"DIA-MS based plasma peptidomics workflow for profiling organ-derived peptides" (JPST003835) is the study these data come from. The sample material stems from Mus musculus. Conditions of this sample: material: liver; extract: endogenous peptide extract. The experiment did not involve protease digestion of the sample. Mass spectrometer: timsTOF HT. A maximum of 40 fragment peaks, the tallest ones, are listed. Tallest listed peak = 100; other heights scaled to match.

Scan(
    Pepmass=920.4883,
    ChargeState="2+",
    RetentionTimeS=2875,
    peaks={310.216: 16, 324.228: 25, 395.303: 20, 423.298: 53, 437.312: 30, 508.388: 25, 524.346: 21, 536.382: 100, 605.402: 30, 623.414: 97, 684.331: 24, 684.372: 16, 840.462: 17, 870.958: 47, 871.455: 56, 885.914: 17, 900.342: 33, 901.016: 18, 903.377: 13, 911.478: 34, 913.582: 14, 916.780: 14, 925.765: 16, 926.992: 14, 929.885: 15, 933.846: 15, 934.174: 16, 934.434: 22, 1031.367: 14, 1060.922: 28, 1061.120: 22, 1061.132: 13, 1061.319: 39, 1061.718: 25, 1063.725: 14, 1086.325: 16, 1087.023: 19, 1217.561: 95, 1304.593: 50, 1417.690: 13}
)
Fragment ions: 310.22 is b3, 324.23 is PLL internal, 395.30 is a4, 423.30 is b4, 437.31 is PLLL internal, 508.39 is a5, 524.35 is PLLLS internal, 536.38 is b5, 605.40 is b6-H2O, 623.41 is b6, 684.33 is y6, 870.96 is y15^2+, 871.46 is y15^2+ M+1, 911.48 is p-H2O^2+, 934.43 is y8, 1217.56 is y10, 1304.59 is y11, 1417.69 is y12
Suggested sequence: VPLLLSPWSYTTYRGS, fairly confident
Chemical formula: C87H130N20O24 | Calculated monoisotopic mass: 1838.9567 Da | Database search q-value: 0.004 | Organism: Mus musculus | Neutral mass: 1838.962 Da